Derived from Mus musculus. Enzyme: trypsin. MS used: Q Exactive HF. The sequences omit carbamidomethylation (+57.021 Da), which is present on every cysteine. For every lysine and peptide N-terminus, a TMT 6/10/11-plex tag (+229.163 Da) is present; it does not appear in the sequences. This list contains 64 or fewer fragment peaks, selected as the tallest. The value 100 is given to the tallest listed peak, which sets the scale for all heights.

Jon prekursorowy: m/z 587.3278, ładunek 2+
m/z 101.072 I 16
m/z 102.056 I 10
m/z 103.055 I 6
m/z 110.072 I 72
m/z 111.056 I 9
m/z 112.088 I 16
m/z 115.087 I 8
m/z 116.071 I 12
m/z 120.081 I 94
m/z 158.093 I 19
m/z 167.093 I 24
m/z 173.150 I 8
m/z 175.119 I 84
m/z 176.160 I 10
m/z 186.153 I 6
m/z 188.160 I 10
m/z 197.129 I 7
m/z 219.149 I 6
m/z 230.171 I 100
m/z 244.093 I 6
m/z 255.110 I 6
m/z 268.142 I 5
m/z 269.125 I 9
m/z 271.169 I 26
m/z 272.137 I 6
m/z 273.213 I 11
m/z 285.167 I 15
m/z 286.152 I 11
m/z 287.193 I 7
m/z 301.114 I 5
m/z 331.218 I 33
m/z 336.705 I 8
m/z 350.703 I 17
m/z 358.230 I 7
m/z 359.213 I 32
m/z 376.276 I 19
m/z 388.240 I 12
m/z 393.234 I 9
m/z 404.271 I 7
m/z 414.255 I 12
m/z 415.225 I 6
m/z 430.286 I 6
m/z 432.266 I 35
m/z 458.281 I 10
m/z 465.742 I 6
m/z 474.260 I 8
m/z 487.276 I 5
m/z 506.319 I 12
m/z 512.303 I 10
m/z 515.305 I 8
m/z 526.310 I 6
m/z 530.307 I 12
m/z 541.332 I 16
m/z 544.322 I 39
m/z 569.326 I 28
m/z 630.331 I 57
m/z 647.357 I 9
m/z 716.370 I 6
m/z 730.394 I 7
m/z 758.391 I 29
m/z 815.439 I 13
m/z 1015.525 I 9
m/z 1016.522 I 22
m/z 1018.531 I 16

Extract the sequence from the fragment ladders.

The 2+ precursor at m/z 587.3278 corresponds to a neutral mass of 1172.641 Da.

The y series goes from the C-terminus, and its starting value is water plus a proton (19.018):
y1 175.119: +156.101 = R
y(n) 544.322: +369.203 = a gap, left open
y(n) 716.370: +172.048 = a gap that could be D + G
y(n) 815.439: +99.069 = V
Interval from the last y ion to the full peptide (MH+): 358.21 = E with the terminal +229.16

For the b series, read from the N-terminus and start from a proton (1.007):
b1 359.213: +358.206 = E with the terminal +229.16
b2 458.281: +99.068 = V
b3 515.305: +57.024 = G
b4 630.331: +115.026 = D
b5 758.391: +128.060 = Q
MH+ less water exceeds the last b ion by 397.25, corresponding to a gap, left open

The complement of y 175.119 lies 241.15 from b 758.391: a gap that could be L/I + Q

From these steps alone: EVGDQ[241.15 Da]R.

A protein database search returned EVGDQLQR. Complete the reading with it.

241.15 Da is LQ, whose residues add up to 241.143.
The peptide's calculated mass is 1172.635 Da.

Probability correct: 0.99
Annotation: 101.072 is immonium Q, 102.056 is immonium E, 112.088 is immonium R-NH3, 158.093 is y1-NH3, 175.119 is y1, 230.171 is cleaved tag, 285.167 is y2-H2O, 286.152 is y2-NH3, 301.114 is internal GDQ, 331.218 is a1, 359.213 is b1, 430.286 is a2, 458.281 is b2, 515.305 is b3, 526.310 is y4-H2O, 544.322 is y4, 630.331 is b4, 716.370 is y6, 730.394 is a5, 758.391 is b5, 815.439 is y7